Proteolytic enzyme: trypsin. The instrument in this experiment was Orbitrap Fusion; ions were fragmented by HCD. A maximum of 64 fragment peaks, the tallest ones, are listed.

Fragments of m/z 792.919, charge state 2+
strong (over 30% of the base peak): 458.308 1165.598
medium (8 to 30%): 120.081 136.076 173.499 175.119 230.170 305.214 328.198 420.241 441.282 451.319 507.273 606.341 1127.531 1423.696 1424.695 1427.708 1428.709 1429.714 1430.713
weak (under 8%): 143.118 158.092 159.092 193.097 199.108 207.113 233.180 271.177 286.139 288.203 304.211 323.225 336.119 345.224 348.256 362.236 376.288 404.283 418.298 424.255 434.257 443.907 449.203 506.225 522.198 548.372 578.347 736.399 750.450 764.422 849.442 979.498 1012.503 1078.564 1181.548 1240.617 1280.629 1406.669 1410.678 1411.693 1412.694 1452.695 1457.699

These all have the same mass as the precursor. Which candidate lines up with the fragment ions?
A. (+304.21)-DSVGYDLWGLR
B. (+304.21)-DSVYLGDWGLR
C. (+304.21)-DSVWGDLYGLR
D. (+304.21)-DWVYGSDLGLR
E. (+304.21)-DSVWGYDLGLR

E, that is, (+304.21)-DSVWGYDLGLR. The counts of b and y ions that match are 10 for A, 10 for B, 12 for C, 9 for D and 15 for E.

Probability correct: 99%
Assignments:
| m/z | ion |
|---|---|
| 175.119 | y1 |
| 288.203 | y2 |
| 345.224 | y3 |
| 458.308 | y4 |
| 736.399 | y6 |
| 979.498 | y8 |
| 1078.564 | y9 |
| 1165.598 | y10 |
| 420.241 | b1 |
| 507.273 | b2 |
| 606.341 | b3 |
| 849.442 | b5 |
| 1012.503 | b6 |
| 1127.531 | b7 |
| 1240.617 | b8 |
| 158.092 | y1-NH3 |
| 271.177 | y2-NH3 |
| 328.198 | y3-NH3 |
| 441.282 | y4-NH3 |
| 578.347 | a3 |
| 286.139 | internal DLG |
| 336.119 | internal GYD |
| 449.203 | internal GYDL |
| 522.198 | internal WGYD |
| 136.076 | Y immonium |
| 159.092 | W immonium |
| 305.214 | tag ion |